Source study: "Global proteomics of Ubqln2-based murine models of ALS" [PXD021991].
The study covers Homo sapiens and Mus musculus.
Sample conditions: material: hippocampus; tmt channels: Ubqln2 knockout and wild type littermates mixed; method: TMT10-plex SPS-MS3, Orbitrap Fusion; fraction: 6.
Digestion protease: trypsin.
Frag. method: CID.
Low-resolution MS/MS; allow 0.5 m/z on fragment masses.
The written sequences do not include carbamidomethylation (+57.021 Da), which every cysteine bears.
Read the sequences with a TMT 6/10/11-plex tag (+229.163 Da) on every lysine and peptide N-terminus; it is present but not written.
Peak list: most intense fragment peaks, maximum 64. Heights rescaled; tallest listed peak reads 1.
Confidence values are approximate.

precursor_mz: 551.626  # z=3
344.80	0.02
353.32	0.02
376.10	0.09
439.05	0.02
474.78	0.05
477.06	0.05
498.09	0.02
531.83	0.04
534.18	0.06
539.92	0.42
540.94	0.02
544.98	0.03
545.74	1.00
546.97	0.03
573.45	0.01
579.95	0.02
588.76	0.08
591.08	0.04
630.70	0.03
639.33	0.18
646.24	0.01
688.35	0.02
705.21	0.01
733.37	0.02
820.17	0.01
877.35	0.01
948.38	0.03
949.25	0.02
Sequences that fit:
* TWESSGANNTK, almost certain
Modifications: only the fixed ones; Theoretical neutral mass: 1651.8571 Da; Explained intensity: 67%; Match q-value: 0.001; Taxon: Mus musculus; Measured neutral mass: 1651.856 Da
What each peak is: 545.74 = parent-H2O 3+ | 639.33 = b10 2+ | 376.10 = y1 | 588.76 = b9 2+ | 477.06 = y2 | 474.78 = b7 2+ | 531.83 = b8 2+ | 591.08 = y3 | 948.38 = b7 | 949.25 = b7 isotope